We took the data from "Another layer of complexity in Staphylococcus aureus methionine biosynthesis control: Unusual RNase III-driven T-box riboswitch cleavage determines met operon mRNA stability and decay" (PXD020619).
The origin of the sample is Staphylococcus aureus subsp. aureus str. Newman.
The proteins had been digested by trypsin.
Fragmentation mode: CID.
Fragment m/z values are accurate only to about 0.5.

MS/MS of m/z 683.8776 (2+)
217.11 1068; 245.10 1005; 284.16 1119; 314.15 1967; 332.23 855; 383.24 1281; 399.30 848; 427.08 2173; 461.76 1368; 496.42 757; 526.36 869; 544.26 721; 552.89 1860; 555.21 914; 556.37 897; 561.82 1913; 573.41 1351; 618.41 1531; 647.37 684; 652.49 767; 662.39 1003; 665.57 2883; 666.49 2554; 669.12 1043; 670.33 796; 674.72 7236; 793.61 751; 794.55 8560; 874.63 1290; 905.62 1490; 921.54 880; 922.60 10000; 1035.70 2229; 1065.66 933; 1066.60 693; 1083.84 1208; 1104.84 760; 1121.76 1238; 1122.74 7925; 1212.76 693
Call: MLSIQNPSLVEK[+8.0142]
Estimated probability: 0.99
Calculated mass: 1365.7417 Da; Intensity explained: 73%; From protein: N5-carboxyaminoimidazole ribonucleotide mutase (purE, A0A0H3K7Y1); Protein's organism: Staphylococcus aureus; Order not shown by the fragments: N6-S8
Fragment annotation: 922.60 -> y8, 794.55 -> y7, 1122.74 -> y10, 674.72 -> parent-H2O^2, 1035.70 -> y9, 314.15 -> b3-H2O, 561.82 -> y10^2, 552.89 -> y10-H2O^2, 618.41 -> y11^2, 905.62 -> y8-NH3, 461.76 -> y8^2, 573.41 -> b5, 383.24 -> y3, 284.16 -> y2, 217.11 -> a2, 245.10 -> b2, 662.39 -> y6-H2O, 1065.66 -> b10-H2O, 332.23 -> b3, 1104.84 -> y10-H2O, 496.42 -> y4, 1212.76 -> b11